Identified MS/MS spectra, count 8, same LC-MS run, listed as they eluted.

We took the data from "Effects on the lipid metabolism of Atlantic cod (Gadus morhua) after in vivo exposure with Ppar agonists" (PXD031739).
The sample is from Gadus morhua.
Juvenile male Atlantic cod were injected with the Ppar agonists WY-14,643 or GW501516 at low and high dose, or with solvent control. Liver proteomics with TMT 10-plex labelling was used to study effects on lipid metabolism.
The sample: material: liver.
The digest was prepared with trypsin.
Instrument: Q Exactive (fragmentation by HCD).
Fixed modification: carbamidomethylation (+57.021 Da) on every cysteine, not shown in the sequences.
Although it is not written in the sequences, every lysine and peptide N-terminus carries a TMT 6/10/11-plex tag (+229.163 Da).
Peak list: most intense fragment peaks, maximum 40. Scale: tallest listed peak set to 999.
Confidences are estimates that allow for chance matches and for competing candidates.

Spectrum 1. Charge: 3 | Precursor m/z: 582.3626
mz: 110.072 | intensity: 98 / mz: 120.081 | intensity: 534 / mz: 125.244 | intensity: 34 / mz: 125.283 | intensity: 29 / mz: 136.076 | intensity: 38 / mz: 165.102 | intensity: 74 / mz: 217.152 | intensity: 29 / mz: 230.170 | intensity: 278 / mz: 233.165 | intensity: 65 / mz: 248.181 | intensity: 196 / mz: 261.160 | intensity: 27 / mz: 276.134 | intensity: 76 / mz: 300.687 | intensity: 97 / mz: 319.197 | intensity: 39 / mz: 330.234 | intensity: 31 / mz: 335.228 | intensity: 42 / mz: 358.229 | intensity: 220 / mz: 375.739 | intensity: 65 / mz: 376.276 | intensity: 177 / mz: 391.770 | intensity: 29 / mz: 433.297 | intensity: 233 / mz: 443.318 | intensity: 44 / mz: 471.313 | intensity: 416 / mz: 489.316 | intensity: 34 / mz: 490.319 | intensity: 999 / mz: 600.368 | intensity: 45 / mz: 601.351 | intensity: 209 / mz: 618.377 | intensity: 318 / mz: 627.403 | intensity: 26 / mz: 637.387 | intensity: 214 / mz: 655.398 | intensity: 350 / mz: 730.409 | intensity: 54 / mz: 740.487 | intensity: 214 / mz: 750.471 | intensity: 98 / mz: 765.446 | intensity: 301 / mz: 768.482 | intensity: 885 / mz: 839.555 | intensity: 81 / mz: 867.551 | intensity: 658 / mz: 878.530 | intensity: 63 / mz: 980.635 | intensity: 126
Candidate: QLPSLVIFQGGK, 99%
Cleavages seen: 10 of 11 | Precursor neutral mass: 1744.066 Da
Peak annotations: 120.081 = imm. F, 217.152 = y2++, 230.170 = cleaved tag, 233.165 = internal IF-CO, 261.160 = internal IF, 276.134 = internal FQ, 330.234 = a1, 358.229 = b1, 376.276 = y1, 433.297 = y2, 443.318 = a2, 471.313 = b2, 490.319 = y3, 600.368 = y4-H2O, 601.351 = y4-NH3, 618.377 = y4, 627.403 = a4, 637.387 = b4-H2O, 655.398 = b4, 740.487 = a5, 750.471 = b5-H2O, 765.446 = y5, 768.482 = b5, 839.555 = a6, 867.551 = b6, 878.530 = y6, 980.635 = b7

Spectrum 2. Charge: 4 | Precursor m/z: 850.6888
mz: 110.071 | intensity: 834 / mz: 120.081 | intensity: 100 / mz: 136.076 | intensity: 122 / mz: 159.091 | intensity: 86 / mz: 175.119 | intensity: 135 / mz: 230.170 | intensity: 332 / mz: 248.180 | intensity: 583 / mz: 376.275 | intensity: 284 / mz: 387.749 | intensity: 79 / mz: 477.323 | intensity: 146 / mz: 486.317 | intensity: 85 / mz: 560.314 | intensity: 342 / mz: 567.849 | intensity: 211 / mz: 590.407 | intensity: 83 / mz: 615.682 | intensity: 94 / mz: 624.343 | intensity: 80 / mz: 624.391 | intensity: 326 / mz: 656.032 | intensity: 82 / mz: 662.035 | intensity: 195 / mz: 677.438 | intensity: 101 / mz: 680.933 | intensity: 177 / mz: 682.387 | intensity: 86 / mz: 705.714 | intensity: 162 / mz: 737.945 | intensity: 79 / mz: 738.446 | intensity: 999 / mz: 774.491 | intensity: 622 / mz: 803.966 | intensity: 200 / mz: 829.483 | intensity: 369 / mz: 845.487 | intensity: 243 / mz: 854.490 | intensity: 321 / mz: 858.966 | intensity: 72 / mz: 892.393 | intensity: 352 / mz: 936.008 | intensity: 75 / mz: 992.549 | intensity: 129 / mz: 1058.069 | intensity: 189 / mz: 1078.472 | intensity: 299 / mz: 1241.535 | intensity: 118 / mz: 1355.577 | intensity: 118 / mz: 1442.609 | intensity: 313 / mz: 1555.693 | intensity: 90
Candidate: TKPVSYLLDMTHLSNYWGCDGQTVR, 99%
Cleavages seen: 15 of 24 | Precursor neutral mass: 3398.726 Da
Peak annotations: 110.071 = imm. H, 136.076 = imm. Y, 159.091 = imm. W, 175.119 = y1, 230.170 = cleaved tag, 486.317 = b5++, 560.314 = y5, 567.849 = b6++, 615.682 = b12+++, 624.391 = b7++, 680.933 = b8++, 682.387 = b14+++, 738.446 = b9++, 803.966 = b10++, 845.487 = b11-H2O++, 854.490 = b11++, 892.393 = y8, 1078.472 = y9, 1241.535 = y10, 1355.577 = y11, 1442.609 = y12, 1555.693 = y13

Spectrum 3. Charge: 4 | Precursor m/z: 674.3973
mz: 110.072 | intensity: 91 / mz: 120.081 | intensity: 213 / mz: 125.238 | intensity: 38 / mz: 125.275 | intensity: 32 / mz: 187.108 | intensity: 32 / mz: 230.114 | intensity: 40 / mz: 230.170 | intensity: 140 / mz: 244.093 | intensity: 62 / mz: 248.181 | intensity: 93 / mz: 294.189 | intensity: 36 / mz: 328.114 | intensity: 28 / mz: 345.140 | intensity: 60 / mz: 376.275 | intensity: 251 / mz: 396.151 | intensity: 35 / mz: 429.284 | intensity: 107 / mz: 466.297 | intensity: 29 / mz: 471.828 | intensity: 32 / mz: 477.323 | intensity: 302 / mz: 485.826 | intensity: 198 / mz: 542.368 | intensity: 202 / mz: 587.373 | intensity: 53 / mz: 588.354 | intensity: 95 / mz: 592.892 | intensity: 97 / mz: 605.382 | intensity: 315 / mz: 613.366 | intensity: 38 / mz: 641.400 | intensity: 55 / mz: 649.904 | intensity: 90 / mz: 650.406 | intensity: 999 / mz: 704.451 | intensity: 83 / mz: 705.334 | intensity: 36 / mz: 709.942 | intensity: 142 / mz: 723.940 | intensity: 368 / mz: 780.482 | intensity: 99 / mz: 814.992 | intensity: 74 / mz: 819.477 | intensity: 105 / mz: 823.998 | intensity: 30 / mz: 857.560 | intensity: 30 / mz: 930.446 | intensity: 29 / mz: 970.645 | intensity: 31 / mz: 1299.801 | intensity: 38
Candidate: KAAQLLTDFLSTQDVQTK, 99%
Cleavages seen: 13 of 17 | Precursor neutral mass: 2693.560 Da
Peak annotations: 120.081 = imm. F, 230.114 = internal TQ, 230.170 = cleaved tag, 244.093 = internal QD, 294.189 = y3-H2O++, 345.140 = internal TQD, 376.275 = y1, 429.284 = b4++, 477.323 = y2, 485.826 = b5++, 542.368 = b6++, 587.373 = y3-H2O, 588.354 = y3-NH3, 592.892 = b7++, 605.382 = y3, 641.400 = b8-H2O++, 650.406 = b8++, 704.451 = y4, 723.940 = b9++, 780.482 = b10++, 814.992 = b11-H2O++, 819.477 = y5, 823.998 = b11++, 857.560 = b4, 970.645 = b5, 1299.801 = b8

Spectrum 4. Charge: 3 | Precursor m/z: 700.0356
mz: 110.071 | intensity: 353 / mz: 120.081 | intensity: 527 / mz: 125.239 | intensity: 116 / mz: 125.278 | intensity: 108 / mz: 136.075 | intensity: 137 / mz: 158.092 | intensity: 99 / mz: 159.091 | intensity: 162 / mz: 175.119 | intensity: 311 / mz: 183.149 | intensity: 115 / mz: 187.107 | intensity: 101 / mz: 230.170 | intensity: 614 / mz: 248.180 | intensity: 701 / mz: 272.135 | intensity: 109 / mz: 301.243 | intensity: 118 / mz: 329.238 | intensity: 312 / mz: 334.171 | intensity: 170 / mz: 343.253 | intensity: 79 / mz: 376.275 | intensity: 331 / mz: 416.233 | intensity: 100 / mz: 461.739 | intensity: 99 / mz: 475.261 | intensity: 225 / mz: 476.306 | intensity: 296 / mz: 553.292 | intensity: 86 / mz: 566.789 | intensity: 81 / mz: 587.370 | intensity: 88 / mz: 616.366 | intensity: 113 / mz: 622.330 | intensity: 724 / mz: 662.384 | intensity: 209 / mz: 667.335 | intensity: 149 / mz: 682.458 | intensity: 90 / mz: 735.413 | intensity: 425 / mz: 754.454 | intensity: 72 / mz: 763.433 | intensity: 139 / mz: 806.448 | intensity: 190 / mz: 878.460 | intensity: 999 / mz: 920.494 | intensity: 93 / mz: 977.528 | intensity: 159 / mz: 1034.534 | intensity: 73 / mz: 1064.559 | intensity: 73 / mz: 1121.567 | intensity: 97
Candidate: VFWTDVSNNAIFSVNR, 99%
Cleavages seen: 13 of 15 | Precursor neutral mass: 2097.085 Da
Peak annotations: 120.081 = imm. F, 158.092 = y1-NH3, 159.091 = imm. W, 175.119 = y1, 187.107 = internal VS, 230.170 = cleaved tag, 272.135 = y2-NH3, 301.243 = a1, 329.238 = b1, 475.261 = y4, 476.306 = b2, 622.330 = y5, 662.384 = b3, 735.413 = y6, 763.433 = b4, 806.448 = y7, 878.460 = b5, 920.494 = y8, 977.528 = b6, 1034.534 = y9, 1064.559 = b7, 1121.567 = y10

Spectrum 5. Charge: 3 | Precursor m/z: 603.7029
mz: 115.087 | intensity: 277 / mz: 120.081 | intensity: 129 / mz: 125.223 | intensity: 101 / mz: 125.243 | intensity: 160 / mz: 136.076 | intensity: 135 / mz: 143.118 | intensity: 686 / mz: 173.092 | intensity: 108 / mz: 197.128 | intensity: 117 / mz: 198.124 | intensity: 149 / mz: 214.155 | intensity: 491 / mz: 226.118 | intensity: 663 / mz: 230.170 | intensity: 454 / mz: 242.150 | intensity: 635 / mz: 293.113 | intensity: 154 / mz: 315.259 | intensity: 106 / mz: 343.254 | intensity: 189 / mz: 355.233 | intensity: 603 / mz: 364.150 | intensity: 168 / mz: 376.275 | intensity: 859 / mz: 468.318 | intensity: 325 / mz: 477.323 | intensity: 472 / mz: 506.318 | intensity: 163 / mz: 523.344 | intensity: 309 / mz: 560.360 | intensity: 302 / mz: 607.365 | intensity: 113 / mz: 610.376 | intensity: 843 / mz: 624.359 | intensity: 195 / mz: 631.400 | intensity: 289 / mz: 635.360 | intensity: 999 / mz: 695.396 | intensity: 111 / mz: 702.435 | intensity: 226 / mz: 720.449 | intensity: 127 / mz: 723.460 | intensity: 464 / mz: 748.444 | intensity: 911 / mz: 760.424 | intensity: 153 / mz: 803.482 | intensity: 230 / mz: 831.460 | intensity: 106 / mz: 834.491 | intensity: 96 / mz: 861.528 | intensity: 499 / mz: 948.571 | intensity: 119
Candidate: IYELLPQISFK, 99%
Cleavages seen: 9 of 10 | Precursor neutral mass: 1808.087 Da
Peak annotations: 120.081 = imm. F, 136.076 = imm. Y, 198.124 = internal PQ-CO, 214.155 = internal QI-CO, 226.118 = internal PQ, 230.170 = cleaved tag, 242.150 = internal QI, 293.113 = internal YE, 315.259 = a1, 343.254 = b1, 376.275 = y1, 506.318 = b2, 523.344 = y2, 607.365 = a3, 610.376 = y3, 635.360 = b3, 720.449 = a4, 723.460 = y4, 748.444 = b4, 834.491 = y5-NH3, 861.528 = b5, 948.571 = y6

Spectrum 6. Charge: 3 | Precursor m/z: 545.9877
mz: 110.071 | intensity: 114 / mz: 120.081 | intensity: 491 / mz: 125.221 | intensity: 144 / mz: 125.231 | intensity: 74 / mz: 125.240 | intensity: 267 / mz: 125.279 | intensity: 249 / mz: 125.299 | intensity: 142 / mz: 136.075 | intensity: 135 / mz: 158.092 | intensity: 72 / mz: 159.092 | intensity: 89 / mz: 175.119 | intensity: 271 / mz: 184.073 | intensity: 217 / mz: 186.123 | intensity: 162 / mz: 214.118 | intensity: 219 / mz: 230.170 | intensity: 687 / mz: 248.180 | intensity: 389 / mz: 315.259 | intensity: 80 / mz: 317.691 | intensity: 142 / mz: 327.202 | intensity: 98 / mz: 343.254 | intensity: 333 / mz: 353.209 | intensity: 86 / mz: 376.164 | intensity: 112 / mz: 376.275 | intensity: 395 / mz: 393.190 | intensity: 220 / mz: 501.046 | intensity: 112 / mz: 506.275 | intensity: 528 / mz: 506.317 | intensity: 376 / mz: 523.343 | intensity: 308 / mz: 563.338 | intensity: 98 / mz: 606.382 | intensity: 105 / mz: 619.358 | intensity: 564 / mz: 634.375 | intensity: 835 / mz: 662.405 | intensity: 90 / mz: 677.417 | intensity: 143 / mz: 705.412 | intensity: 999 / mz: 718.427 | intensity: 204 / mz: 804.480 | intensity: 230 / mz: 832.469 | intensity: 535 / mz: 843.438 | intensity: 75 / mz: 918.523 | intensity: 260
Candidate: LYQAVNVLLSMR, 99%
Cleavages seen: 10 of 11 | Precursor neutral mass: 1634.941 Da
Peak annotations: 136.075 = imm. Y, 158.092 = y1-NH3, 175.119 = y1, 186.123 = internal VN-CO, 214.118 = internal VN, 230.170 = cleaved tag, 315.259 = a1, 327.202 = internal NVL, 343.254 = b1, 376.164 = y3-NH3, 393.190 = y3, 506.275 = y4, 506.317 = b2, 606.382 = a3, 619.358 = y5, 634.375 = b3, 677.417 = a4, 705.412 = b4, 718.427 = y6, 804.480 = b5, 832.469 = y7, 918.523 = b6

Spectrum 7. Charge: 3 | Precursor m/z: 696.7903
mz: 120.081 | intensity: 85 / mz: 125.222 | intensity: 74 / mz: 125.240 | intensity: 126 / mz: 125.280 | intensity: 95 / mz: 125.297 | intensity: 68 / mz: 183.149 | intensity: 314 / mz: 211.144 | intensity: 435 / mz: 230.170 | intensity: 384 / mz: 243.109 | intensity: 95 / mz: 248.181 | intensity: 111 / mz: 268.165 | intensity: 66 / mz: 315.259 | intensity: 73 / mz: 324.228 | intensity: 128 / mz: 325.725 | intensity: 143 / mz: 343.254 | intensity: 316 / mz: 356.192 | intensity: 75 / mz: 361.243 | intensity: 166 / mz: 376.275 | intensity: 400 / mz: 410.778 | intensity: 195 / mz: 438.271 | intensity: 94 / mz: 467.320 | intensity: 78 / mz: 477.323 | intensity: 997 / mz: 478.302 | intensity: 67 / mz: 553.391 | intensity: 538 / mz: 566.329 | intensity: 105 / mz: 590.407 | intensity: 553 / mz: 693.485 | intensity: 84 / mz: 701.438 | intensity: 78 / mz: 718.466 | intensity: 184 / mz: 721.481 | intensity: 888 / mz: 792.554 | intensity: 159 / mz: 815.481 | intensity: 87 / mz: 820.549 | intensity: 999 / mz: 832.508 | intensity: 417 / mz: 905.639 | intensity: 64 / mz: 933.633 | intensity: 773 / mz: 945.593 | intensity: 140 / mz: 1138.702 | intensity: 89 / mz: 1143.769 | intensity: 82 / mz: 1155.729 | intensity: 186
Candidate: LPLPAVLPLLNQITK, 99%
Cleavages seen: 11 of 14 | Precursor neutral mass: 2087.349 Da
Peak annotations: 183.149 = internal PL-CO, 211.144 = internal PL, 230.170 = cleaved tag, 243.109 = internal NQ, 268.165 = internal PAV, 315.259 = a1, 324.228 = internal LPL, 343.254 = b1, 356.192 = internal LNQ, 376.275 = y1, 438.271 = internal PLLN, 477.323 = y2, 478.302 = internal PLPAV, 553.391 = b3, 566.329 = internal PLLNQ, 590.407 = y3, 693.485 = a5, 701.438 = y4-NH3, 718.466 = y4, 721.481 = b5, 792.554 = a6, 815.481 = y5-NH3, 820.549 = b6, 832.508 = y5, 905.639 = a7, 933.633 = b7, 945.593 = y6, 1138.702 = y8-NH3, 1143.769 = b9, 1155.729 = y8

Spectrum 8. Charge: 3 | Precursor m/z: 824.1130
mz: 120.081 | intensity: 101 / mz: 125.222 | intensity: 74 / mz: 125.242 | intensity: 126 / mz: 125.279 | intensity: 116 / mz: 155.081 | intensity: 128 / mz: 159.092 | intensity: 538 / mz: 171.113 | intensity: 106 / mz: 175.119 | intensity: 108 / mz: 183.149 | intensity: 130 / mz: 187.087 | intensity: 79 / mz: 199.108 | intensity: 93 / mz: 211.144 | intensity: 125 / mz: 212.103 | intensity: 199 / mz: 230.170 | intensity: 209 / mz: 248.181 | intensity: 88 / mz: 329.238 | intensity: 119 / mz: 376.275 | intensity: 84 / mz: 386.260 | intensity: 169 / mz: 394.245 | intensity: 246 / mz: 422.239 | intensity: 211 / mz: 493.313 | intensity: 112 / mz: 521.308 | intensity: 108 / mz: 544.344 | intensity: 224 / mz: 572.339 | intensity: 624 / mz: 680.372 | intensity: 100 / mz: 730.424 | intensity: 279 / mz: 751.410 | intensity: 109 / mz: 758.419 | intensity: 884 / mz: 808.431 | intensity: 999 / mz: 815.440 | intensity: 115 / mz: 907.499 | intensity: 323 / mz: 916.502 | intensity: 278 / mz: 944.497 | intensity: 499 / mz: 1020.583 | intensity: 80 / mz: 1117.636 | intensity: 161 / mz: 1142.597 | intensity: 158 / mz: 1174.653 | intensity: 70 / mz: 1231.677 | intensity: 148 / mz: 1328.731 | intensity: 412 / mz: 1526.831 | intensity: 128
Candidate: VGWWWPTPGGPLVGASASLFR, 99%
Cleavages seen: 15 of 20 | Precursor neutral mass: 2469.317 Da
Peak annotations: 120.081 = imm. F, 155.081 = internal PG, 159.092 = imm. W, 171.113 = internal PT-CO, 175.119 = y1, 183.149 = internal PL-CO, 199.108 = internal PT, 211.144 = internal PL, 212.103 = internal PGG, 230.170 = cleaved tag, 329.238 = b1, 386.260 = b2, 422.239 = internal PGGPL, 521.308 = internal PGGPLV, 544.344 = a3, 572.339 = b3, 680.372 = y6, 730.424 = a4, 751.410 = y7, 758.419 = b4, 808.431 = y8, 907.499 = y9, 916.502 = a5, 944.497 = b5, 1020.583 = y10, 1117.636 = y11, 1142.597 = b7, 1174.653 = y12, 1231.677 = y13, 1328.731 = y14, 1526.831 = y16